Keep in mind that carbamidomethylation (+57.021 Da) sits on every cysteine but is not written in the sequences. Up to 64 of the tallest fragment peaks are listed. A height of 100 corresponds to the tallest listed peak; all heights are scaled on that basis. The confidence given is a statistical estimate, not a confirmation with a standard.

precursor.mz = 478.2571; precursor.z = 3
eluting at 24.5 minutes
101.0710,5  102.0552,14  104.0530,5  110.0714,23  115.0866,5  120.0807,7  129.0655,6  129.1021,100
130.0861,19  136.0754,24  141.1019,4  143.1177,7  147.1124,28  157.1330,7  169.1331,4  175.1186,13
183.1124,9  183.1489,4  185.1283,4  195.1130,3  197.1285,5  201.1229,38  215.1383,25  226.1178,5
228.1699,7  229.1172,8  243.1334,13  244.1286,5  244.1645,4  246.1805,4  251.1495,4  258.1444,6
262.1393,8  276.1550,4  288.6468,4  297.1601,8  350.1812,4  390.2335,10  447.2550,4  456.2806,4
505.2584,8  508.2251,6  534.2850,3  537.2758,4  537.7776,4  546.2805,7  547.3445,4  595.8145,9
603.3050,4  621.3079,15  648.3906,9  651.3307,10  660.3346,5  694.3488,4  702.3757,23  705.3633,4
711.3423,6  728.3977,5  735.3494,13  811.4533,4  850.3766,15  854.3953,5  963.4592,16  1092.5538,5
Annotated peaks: y(1) +K at 147.1124 | y(2) +D at 262.1393 | y(3) +K at 390.2335 | y(4) +D at 505.2584 | y(6) +TE at 735.3494 | y(7) +D at 850.3766 | y(8) +L at 963.4592 | y(9) 2+ +K at 546.2805 | y(10) 2+ +V at 595.8145 | y(11) 2+ +E at 660.3346 | b(2) +LE at 243.1334 | y(1)-H2O at 129.1021 | y(1)-NH3 at 130.0861 | y(2)-H2O at 244.1286 | y(9)-H2O 2+ at 537.2758 | y(11)-H2O 2+ at 651.3307 | a(2) at 215.1383 | internal-VKLD at 456.2806 | imm. E at 102.0552 | y(9)-H2O 2+ isotope at 537.7776
Assignment: LEVKLDTEDKDK
ID confidence: very high, 99%
Share of listed intensity explained: 49% | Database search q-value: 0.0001 | Measured neutral mass: 1431.749 Da | Residues whose order the peaks leave open: T7-E8

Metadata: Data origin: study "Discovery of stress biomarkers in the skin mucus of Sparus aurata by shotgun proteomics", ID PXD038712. The sample was sourced from Sparus aurata. The peptides result from digestion with trypsin. Spectra were acquired on Q Exactive.